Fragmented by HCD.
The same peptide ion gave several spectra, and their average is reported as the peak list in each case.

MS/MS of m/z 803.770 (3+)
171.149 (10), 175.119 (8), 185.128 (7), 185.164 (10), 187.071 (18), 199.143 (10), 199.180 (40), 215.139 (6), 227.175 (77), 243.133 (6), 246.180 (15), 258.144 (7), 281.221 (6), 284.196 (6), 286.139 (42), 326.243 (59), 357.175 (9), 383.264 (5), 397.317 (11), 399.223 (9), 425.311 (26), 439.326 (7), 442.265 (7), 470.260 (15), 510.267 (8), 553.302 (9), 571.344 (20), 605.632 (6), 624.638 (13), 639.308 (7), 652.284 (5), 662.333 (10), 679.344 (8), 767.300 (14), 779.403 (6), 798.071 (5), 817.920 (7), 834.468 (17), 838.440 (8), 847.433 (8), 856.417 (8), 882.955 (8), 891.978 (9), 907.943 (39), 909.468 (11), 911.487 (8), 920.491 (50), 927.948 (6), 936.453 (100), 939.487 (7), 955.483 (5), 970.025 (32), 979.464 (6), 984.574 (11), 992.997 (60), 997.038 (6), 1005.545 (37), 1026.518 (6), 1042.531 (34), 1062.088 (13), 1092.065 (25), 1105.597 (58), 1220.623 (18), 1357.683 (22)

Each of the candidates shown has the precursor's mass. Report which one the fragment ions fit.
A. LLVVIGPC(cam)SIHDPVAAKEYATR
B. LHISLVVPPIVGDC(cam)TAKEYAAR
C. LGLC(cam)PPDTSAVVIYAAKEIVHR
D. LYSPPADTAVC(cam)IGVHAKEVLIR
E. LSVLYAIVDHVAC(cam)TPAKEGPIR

Answer: A
Match counts for b and y ions: 19 for A, 2 for B, 2 for C, 2 for D and 2 for E.

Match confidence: 0.99
Fragment assignments: 171.15 internal VV-CO, 175.12 y1, 199.14 internal VV, 199.18 a2, 227.18 b2, 258.14 internal KE, 326.24 b3, 397.32 a4, 425.31 b4, 510.27 y4, 553.30 y10++, 639.31 y5, 679.34 y12++, 779.40 y14++, 838.44 y7, 907.94 y16++, 909.47 y8, 927.95 y17-NH3++, 936.45 y17++, 993.00 y18++, 1042.53 y19++, 1092.07 y20++, 1105.60 y10, 1220.62 y11, 1357.68 y12